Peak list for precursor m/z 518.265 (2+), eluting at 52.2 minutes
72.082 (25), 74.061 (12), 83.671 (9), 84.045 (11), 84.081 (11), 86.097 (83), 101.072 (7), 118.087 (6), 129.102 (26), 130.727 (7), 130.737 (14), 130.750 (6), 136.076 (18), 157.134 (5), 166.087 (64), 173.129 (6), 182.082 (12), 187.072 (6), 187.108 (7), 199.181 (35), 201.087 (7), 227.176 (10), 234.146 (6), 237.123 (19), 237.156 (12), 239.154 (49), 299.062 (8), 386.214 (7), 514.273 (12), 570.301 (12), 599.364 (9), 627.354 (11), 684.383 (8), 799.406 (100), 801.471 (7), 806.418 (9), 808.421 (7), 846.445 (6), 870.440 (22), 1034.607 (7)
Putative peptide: TQRQLGDAF (99%)
Modifications: none
Calculated mass: 1034.5145 Da
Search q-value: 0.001
Order taken from the database: T1-Q2
Peak labels: 74.061 (a1) | 84.045 (immonium Q-17) | 86.097 (immonium L/I) | 101.072 (immonium Q) | 166.087 (y1) | 187.072 (internal DA) | 237.123 (y2) | 386.214 (b3) | 514.273 (b4) | 599.364 (a5) | 627.354 (b5) | 684.383 (b6) | 799.406 (b7) | 806.418 (y7) | 870.440 (b8)

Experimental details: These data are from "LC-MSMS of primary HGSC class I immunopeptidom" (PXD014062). Sample origin: Homo sapiens. There was no protease digestion in this experiment. Recorded on Q Exactive HF.